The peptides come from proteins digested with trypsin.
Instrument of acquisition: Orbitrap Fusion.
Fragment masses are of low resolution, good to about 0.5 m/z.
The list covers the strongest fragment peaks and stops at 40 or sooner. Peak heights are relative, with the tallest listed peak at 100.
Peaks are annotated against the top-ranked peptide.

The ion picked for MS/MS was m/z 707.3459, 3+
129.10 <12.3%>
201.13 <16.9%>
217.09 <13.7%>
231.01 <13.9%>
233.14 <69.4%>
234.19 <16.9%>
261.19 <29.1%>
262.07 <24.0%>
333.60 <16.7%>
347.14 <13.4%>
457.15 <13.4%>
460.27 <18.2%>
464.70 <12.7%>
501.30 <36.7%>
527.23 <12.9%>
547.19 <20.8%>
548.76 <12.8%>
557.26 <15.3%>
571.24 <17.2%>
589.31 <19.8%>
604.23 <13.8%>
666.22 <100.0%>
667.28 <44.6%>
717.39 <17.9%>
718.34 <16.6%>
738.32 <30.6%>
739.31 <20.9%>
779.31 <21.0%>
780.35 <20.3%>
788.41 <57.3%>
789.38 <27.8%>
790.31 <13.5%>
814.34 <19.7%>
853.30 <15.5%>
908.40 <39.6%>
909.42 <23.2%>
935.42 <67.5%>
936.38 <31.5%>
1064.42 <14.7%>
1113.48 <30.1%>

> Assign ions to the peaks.
y5	666.22
y5(2+)	333.60
y6 +L	779.31
y7 +E	908.40
y9 +GV	1064.42
b4	527.23
b7 +SAE	814.34
b8(2+) +N	464.70
b10 +QG	1113.48
b10(2+)	557.26
y14-H2O(2+)	788.41
b10-NH3(2+) or b10-H2O(2+)	548.76
y5+i	667.28
y7+i	909.42

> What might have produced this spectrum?
YILHSAENQGVELPFSC(cam)R
Probability correct: 99%